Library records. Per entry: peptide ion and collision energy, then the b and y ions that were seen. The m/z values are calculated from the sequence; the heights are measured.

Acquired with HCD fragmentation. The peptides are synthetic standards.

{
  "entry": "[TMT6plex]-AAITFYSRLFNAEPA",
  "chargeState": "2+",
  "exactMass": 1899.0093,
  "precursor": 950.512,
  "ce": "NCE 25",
  "productMz": [187.108, 301.207, 316.150, 372.244, 485.328, 586.376, 700.400, 733.445, 757.422, 792.940, 857.462, 896.508, 1004.516, 1139.641, 1167.579, 1314.648, 1399.794, 1415.695, 1528.779, 1599.817, 1713.916],
  "int": [21, 7, 2, 6, 9, 4, 1, 2, 6, 7, 100, 2, 1, 1, 2, 2, 1, 6, 2, 2, 5],
  "ann": ["y2", "b1", "y3", "b2", "b3", "b4", "b10²⁺", "b5", "b11²⁺", "b12²⁺", "b13²⁺", "b6", "y9", "b8", "y10", "y11", "b10", "y12", "y13", "y14", "b13"]
}

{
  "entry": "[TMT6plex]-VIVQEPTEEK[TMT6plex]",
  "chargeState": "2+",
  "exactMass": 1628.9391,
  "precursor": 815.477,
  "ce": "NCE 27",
  "productMz": [329.239, 376.276, 442.323, 505.318, 541.391, 634.361, 669.450, 735.409, 798.492, 832.461, 961.504, 996.593, 1089.562, 1125.635, 1188.631, 1254.678, 1301.715],
  "int": [76, 29, 62, 21, 54, 6, 32, 3, 78, 100, 24, 1, 22, 5, 24, 8, 25],
  "ann": ["b1", "y1", "b2", "y2", "b3", "y3", "b4", "y4", "b5", "y5", "y6", "b7", "y7", "b8", "y8", "b9", "y9"]
}

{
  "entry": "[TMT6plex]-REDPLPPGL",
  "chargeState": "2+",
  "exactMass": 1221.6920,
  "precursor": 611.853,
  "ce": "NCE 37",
  "productMz": [132.102, 189.123, 286.176, 364.200, 383.229, 386.271, 420.742, 469.269, 496.313, 515.314, 517.795, 546.306, 593.366, 630.341, 727.394, 840.478],
  "int": [2, 1, 35, 8, 100, 5, 20, 37, 3, 3, 5, 5, 2, 48, 5, 31],
  "ann": ["y1", "y2", "y3", "b4²⁺", "y4", "b1", "b5²⁺", "b6²⁺", "y5", "b2", "b7²⁺", "b8²⁺", "y6", "b3", "b4", "b5"]
}

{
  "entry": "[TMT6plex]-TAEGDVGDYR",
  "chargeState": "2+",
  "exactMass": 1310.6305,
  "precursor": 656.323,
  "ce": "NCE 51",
  "productMz": [175.119, 331.218, 338.182, 402.255, 453.209, 510.231, 531.298, 588.319, 609.299, 703.346, 781.348, 974.463],
  "int": [63, 22, 100, 13, 1, 1, 10, 7, 9, 29, 1, 1],
  "ann": ["y1", "b1", "y2", "b2", "y3", "y4", "b3", "b4", "y5", "b5", "y7", "b8"]
}

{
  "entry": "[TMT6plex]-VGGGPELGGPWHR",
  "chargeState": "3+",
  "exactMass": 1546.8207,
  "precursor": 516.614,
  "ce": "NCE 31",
  "productMz": [156.593, 175.119, 298.159, 312.178, 326.669, 329.239, 355.180, 386.260, 411.722, 443.282, 498.257, 500.303, 524.770, 595.310, 652.331, 709.353, 726.398, 822.437, 839.482, 896.504, 951.480, 953.525, 1236.657],
  "int": [1, 13, 19, 10, 19, 4, 20, 2, 15, 7, 8, 99, 2, 21, 25, 97, 100, 26, 8, 7, 7, 9, 2],
  "ann": ["y2²⁺", "y1", "y4²⁺", "y2", "y5²⁺", "b1", "y6²⁺", "b2", "y7²⁺", "b3", "y3", "b4", "y9²⁺", "y4", "y5", "y6", "b6", "y7", "b7", "b8", "y8", "b9", "b11"]
}

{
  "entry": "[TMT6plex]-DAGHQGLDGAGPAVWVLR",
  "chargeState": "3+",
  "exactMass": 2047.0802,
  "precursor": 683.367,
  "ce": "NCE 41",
  "productMz": [175.119, 288.203, 305.661, 345.197, 369.690, 387.271, 398.201, 416.234, 420.758, 454.743, 473.256, 512.256, 540.767, 573.351, 576.286, 604.797, 610.315, 627.354, 653.323, 672.419, 688.841, 738.373, 743.456, 795.395, 840.509, 897.531, 968.568, 1023.506, 1025.589, 1140.616, 1253.700, 1310.722],
  "int": [31, 8, 37, 23, 63, 9, 85, 20, 1, 7, 100, 15, 12, 17, 4, 6, 56, 3, 2, 8, 1, 6, 6, 3, 13, 18, 6, 1, 24, 11, 2, 5],
  "ann": ["y1", "y2", "b4²⁺", "b1", "b5²⁺", "y3", "b6²⁺", "b2", "y7²⁺", "b7²⁺", "b3", "b8²⁺", "b9²⁺", "y4", "b10²⁺", "b11²⁺", "b4", "y12²⁺", "b12²⁺", "y5", "b13²⁺", "b5", "y6", "b6", "y7", "y8", "y9", "b8", "y10", "y11", "y12", "y13"]
}

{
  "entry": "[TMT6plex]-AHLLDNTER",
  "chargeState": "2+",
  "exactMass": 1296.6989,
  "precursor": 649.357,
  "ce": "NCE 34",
  "productMz": [175.119, 301.207, 304.162, 332.721, 390.234, 405.209, 438.266, 447.256, 497.780, 499.257, 519.252, 551.350, 562.301, 634.279, 664.434, 747.363, 779.461, 860.447, 893.504, 994.552, 997.506, 1123.594],
  "int": [59, 45, 5, 2, 9, 3, 39, 9, 6, 11, 100, 28, 4, 16, 18, 22, 54, 21, 7, 3, 27, 12],
  "ann": ["y1", "b1", "y2", "b4²⁺", "b5²⁺", "y3", "b2", "b6²⁺", "b7²⁺", "y8²⁺", "y4", "b3", "b8²⁺", "y5", "b4", "y6", "b5", "y7", "b6", "b7", "y8", "b8"]
}

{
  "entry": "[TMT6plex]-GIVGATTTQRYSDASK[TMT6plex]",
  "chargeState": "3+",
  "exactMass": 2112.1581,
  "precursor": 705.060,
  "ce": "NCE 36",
  "productMz": [287.192, 376.276, 400.276, 463.308, 499.344, 528.288, 534.345, 556.366, 592.317, 607.856, 627.403, 649.372, 728.450, 736.404, 743.889, 790.418, 807.918, 829.498, 857.452, 899.467, 930.546],
  "int": [41, 62, 61, 25, 34, 4, 100, 23, 5, 21, 34, 19, 27, 36, 8, 78, 23, 15, 20, 36, 11],
  "ann": ["b1", "y1", "b2", "y2", "b3", "y7²⁺", "y3", "b4", "y8²⁺", "b10²⁺", "b5", "y4", "b6", "y5", "y11²⁺", "b13²⁺", "y13²⁺", "b7", "y14²⁺", "y6", "b8"]
}

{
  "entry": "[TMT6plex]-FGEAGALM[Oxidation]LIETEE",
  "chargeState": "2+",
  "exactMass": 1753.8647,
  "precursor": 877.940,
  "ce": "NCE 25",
  "productMz": [148.060, 277.103, 378.151, 507.193, 563.303, 620.277, 634.340, 733.361, 762.398, 875.482, 1022.518, 1135.602, 1248.686, 1377.729],
  "int": [12, 24, 53, 41, 12, 9, 9, 9, 24, 59, 76, 100, 79, 38],
  "ann": ["y1", "y2", "y3", "y4", "b3", "y5", "b4", "y6", "b6", "b7", "b8", "b9", "b10", "b11"]
}

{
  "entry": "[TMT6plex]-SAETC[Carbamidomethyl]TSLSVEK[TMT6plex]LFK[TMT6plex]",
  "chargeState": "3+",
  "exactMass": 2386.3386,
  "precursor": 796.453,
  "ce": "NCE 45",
  "productMz": [317.202, 376.276, 388.239, 497.347, 517.282, 523.344, 618.330, 636.428, 711.460, 778.360, 879.408, 966.440, 993.686, 1079.524, 1122.729, 1166.556, 1221.797, 1308.829, 1394.667],
  "int": [68, 100, 41, 7, 81, 49, 35, 34, 4, 30, 25, 37, 6, 17, 4, 17, 4, 8, 10],
  "ann": ["b1", "y1", "b2", "y4²⁺", "b3", "y2", "b4", "y3", "y8²⁺", "b5", "b6", "b7", "y4", "b8", "y5", "b9", "y6", "y7", "b11"]
}

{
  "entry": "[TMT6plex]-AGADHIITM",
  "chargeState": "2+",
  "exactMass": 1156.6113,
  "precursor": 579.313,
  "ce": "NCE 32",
  "productMz": [150.058, 251.106, 341.180, 397.722, 454.264, 504.787, 544.293, 681.352, 794.436, 907.520],
  "int": [1, 5, 100, 35, 8, 3, 34, 47, 7, 1],
  "ann": ["y1", "y2", "b5²⁺", "b6²⁺", "b7²⁺", "b8²⁺", "b4", "b5", "b6", "b7"]
}

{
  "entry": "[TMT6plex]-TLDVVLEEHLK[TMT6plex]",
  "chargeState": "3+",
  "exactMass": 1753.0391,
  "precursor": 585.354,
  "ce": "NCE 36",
  "productMz": [313.713, 331.218, 376.276, 378.234, 442.756, 444.302, 489.360, 499.298, 548.832, 559.329, 598.366, 626.419, 633.351, 655.880, 658.397, 689.893, 755.461, 757.466, 870.550, 884.504, 997.588, 999.592, 1096.656, 1128.635],
  "int": [50, 5, 88, 9, 7, 5, 100, 10, 3, 63, 3, 42, 15, 1, 82, 3, 21, 95, 28, 20, 10, 27, 2, 29],
  "ann": ["y3²⁺", "b1", "y1", "y4²⁺", "y5²⁺", "b2", "y2", "y6²⁺", "y7²⁺", "b3", "y8²⁺", "y3", "b9²⁺", "y9²⁺", "b4", "b10²⁺", "y4", "b5", "b6", "y5", "y6", "b7", "y7", "b8"]
}

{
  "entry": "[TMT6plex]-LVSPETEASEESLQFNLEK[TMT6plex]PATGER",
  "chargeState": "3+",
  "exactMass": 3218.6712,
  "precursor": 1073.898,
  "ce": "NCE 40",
  "productMz": [175.119, 304.162, 343.254, 361.183, 442.323, 462.231, 494.293, 529.355, 533.268, 558.814, 615.356, 626.407, 630.321, 672.378, 745.912, 755.450, 809.941, 856.498, 866.483, 909.999, 974.521, 985.540, 987.578, 1056.578, 1082.558, 1116.621, 1118.076, 1143.609, 1229.705, 1272.652, 1343.748, 1346.169, 1389.685, 1401.695, 1488.727, 1490.816, 1618.875, 1731.959, 1818.991, 1948.034],
  "int": [27, 2, 100, 9, 69, 9, 13, 75, 5, 3, 3, 1, 65, 2, 5, 43, 3, 22, 2, 2, 3, 31, 28, 25, 2, 16, 1, 12, 13, 9, 17, 2, 1, 9, 8, 21, 11, 4, 6, 3],
  "ann": ["y1", "y2", "b1", "y3", "b2", "y4", "y7²⁺", "b3", "y5", "y8²⁺", "y9²⁺", "b4", "y6", "y10²⁺", "y11²⁺", "b5", "y12²⁺", "b6", "y13²⁺", "y14²⁺", "y15²⁺", "b7", "y7", "b8", "y17²⁺", "y8", "y18²⁺", "b9", "y9", "b10", "y10", "y22²⁺", "y23²⁺", "b11", "b12", "y11", "y12", "y13", "y14", "y15"]
}

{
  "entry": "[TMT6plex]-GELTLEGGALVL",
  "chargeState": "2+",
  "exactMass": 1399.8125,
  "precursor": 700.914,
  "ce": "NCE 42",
  "productMz": [132.102, 231.170, 287.192, 344.254, 416.234, 529.318, 630.366, 743.450, 872.493, 929.514, 986.536, 1057.573],
  "int": [6, 17, 6, 3, 26, 37, 100, 87, 32, 17, 85, 62],
  "ann": ["y1", "y2", "b1", "y3", "b2", "b3", "b4", "b5", "b6", "b7", "b8", "b9"]
}